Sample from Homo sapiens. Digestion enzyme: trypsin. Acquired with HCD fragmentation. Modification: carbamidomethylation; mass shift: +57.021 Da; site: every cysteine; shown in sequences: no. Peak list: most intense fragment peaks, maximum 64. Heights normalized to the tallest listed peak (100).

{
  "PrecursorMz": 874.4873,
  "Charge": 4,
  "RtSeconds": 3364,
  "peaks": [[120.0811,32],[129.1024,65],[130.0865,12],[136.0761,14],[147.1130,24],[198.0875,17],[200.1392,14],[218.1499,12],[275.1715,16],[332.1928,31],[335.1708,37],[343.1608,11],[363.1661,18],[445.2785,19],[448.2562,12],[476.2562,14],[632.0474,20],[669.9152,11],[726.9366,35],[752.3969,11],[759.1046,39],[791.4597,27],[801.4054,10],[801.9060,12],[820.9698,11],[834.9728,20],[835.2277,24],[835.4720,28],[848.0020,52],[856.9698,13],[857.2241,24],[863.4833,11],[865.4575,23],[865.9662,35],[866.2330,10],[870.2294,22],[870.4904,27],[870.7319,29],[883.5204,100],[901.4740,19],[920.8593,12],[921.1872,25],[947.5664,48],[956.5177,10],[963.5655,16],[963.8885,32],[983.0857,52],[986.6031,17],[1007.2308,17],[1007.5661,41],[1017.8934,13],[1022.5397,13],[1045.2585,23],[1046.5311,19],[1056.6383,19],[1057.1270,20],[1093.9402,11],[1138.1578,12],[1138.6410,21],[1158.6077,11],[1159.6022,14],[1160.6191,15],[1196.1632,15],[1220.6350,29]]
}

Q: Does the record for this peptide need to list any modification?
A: No reportable modification.

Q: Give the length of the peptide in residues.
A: The peptide is 32 residues long.

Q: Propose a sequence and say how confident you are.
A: ASGFLMKKELDYFAKALENPVRPFLAILGGAK
Estimated probability: 99%
Also possible: none

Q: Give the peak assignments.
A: 120.0811 (imm F), 129.1024 (y1-H2O), 130.0865 (y1-NH3), 136.0761 (imm Y), 147.1130 (y1), 198.0875 (b3-H2O), 200.1392 (y2-H2O), 218.1499 (y2), 275.1715 (y3), 332.1928 (y4), 335.1708 (a4), 363.1661 (b4), 445.2785 (y5), 632.0474 (y18(3+)), 669.9152 (y13(2+)), 726.9366 (y14(2+)), 759.1046 (y21(3+)), 791.4597 (y15(2+)), 801.4054 (b14(2+)), 801.9060 (b14(2+) 13C), 834.9728 (y30(4+)), 835.2277 (y30(4+) 13C), 835.4720 (y30(4+) 13C2), 848.0020 (y16(2+)), 863.4833 (b8), 865.4575 (b15(2+)), 865.9662 (b15(2+) 13C), 870.2294 (prec-NH3(4+)), 883.5204 (y17(2+)), 920.8593 (y25(3+)), 921.1872 (y25(3+) 13C), 947.5664 (y18(2+)), 983.0857 (y19(2+)), 986.6031 (y10), 1007.2308 (y27(3+)), 1007.5661 (y27(3+) 13C), 1093.9402 (y29(3+)), 1138.1578 (y21(2+)), 1220.6350 (b11)